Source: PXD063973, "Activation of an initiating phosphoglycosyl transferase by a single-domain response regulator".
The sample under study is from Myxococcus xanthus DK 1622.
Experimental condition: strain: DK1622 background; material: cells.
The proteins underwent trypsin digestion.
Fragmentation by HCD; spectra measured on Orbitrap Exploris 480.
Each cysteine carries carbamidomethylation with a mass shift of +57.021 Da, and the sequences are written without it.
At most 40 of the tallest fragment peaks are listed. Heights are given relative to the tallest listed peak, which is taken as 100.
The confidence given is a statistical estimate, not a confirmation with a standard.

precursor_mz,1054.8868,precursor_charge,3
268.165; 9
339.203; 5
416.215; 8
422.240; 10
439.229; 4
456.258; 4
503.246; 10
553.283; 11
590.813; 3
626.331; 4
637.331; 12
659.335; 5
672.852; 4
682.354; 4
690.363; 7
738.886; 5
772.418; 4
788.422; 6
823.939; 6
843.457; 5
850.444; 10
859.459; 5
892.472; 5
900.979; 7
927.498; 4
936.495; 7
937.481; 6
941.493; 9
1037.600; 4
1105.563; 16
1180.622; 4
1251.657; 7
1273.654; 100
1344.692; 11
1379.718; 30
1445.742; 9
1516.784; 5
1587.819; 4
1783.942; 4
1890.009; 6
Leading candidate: KSVPLEEGTPAAAQPVAATAPAPASPAPEPSPR [0.90]
PTMs: none
Intensity explained: 87%
Taxon: Myxococcus xanthus
Fragment annotation: 1273.65 -> y13, 1379.72 -> b14, 1105.56 -> y11, 637.33 -> y13++, 1344.69 -> y14, 553.28 -> y11++, 850.44 -> y8, 1445.74 -> y15, 268.17 -> int PVA, 941.49 -> b9, 690.36 -> b14++, 900.98 -> b19-H2O++, 1251.66 -> b13, 936.50 -> b20-H2O++, 937.48 -> y9, 823.94 -> b17++, 1890.01 -> b20, 788.42 -> b16++, 1516.78 -> y16, 339.20 -> int PVAA, 859.46 -> b18++, 738.89 -> b15++, 892.47 -> y19++, 439.23 -> y4-NH3, 1783.94 -> y19, 456.26 -> y4, 1180.62 -> b12, 626.33 -> b13++, 1587.82 -> y17, 682.35 -> y6, 672.85 -> y14++, 590.81 -> b12++